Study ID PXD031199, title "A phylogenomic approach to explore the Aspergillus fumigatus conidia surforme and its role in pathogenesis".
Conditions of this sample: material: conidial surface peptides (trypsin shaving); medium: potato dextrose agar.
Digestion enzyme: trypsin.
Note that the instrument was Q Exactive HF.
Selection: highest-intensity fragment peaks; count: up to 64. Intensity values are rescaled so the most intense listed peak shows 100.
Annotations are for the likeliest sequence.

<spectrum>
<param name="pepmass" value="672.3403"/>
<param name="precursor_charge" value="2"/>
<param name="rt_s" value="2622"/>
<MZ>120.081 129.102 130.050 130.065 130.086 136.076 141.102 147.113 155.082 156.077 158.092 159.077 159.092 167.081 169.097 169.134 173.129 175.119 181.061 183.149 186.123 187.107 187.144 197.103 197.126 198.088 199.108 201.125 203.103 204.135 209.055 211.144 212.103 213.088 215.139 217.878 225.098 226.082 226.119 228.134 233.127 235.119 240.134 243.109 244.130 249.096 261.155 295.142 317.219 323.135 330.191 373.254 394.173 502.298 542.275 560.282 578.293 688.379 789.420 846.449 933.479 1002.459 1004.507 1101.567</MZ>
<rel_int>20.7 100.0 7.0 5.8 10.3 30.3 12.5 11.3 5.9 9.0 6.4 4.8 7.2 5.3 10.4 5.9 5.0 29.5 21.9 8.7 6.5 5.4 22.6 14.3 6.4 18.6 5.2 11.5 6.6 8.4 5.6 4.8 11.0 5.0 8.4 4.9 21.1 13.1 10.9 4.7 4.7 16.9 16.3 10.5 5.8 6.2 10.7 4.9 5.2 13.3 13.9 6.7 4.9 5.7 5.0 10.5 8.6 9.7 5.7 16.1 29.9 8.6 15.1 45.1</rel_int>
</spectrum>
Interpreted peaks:
mz,ion
158.092,y1-NH3
159.092,imm. W
175.119,y1
225.098,b2-H2O
226.082,b2-NH3
243.109,b2
323.135,b3-NH3
373.254,y3
394.173,b4-NH3
502.298,y4
542.275,y10-H2O++
688.379,y5
789.420,y6
846.449,y7
933.479,y8
1004.507,y9
1101.567,y10
Assignment: QNPASGTWEVVR (99%)
Formula: C58H90N18O19; Calculated mass: 1342.6630 Da; Precursor error: +2.3 ppm; Precursor neutral mass: 1342.666 Da; Order taken from the database: Q1-N2